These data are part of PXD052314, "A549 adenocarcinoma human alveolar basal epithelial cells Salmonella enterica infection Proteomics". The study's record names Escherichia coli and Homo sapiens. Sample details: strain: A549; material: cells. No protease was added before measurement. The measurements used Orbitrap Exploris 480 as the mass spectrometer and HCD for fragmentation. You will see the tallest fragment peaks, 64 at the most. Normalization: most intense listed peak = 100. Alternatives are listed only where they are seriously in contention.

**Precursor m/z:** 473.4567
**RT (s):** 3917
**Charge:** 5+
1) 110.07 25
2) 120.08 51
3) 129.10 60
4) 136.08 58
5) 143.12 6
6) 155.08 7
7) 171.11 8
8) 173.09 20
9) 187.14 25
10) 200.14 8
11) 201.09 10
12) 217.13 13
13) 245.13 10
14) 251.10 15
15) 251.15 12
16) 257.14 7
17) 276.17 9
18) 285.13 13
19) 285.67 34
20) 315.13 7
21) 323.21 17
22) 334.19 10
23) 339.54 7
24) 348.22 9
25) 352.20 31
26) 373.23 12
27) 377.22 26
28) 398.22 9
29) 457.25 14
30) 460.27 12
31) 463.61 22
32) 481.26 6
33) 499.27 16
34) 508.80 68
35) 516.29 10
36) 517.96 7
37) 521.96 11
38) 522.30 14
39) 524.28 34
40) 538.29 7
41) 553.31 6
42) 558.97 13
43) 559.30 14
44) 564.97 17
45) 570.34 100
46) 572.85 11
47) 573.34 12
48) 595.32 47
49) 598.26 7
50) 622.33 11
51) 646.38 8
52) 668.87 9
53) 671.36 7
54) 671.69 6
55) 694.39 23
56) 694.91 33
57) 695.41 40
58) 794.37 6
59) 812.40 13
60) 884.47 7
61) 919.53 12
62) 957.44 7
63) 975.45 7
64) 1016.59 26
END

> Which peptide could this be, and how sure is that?
TIHFPTDYPFKPPKVAFTTR - 0.99

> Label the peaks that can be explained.
276.17 [y2], 377.22 [y3], 524.28 [y4], 595.32 [y5], 694.39 [y6], 919.53 [y8], 460.27 [y8(2+)], 1016.59 [y9], 508.80 [y9(2+)], 339.54 [y9(3+)], 572.85 [y10(2+)], 646.38 [y11(2+)], 694.91 [y12(2+)], 463.61 [y12(3+)], 517.96 [y13(3+)], 884.47 [y15(2+)], 622.33 [y16(3+)], 671.36 [y17(3+)], 352.20 [b3], 499.27 [b4], 812.40 [b7], 975.45 [b8], 334.19 [b3-H2O], 481.26 [b4-H2O], 187.14 [a2], 143.12 [int. VA-CO], 171.11 [int. VA], 217.13 [int. FP-CO], 245.13 [int. FP], 251.15 [int. IH], 257.14 [int. HF-CO], 285.13 [int. HF], 323.21 [int. KPP], 373.23 [int. PFK], 398.22 [int. IHF], 110.07 [Imm-H], 120.08 [Imm-F], 136.08 [Imm-Y], 573.34 [y10(2+)+i], 695.41 [y12(2+)+i]

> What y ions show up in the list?
y2, y3, y4, y5, y6, y8, y9, y10, y11, y12, y13, y15, y16 and y17.

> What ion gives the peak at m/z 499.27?
m/z 499.27 corresponds to b4, i.e. the first 4 residues (TIHF), charge 1+.

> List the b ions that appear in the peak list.
b3, b4, b7 and b8.

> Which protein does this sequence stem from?
Ubiquitin-conjugating enzyme E2 D2 (UBE2D2, P62837, Homo sapiens), residues 53 to 72 (not unique: other genes encoding it, 1).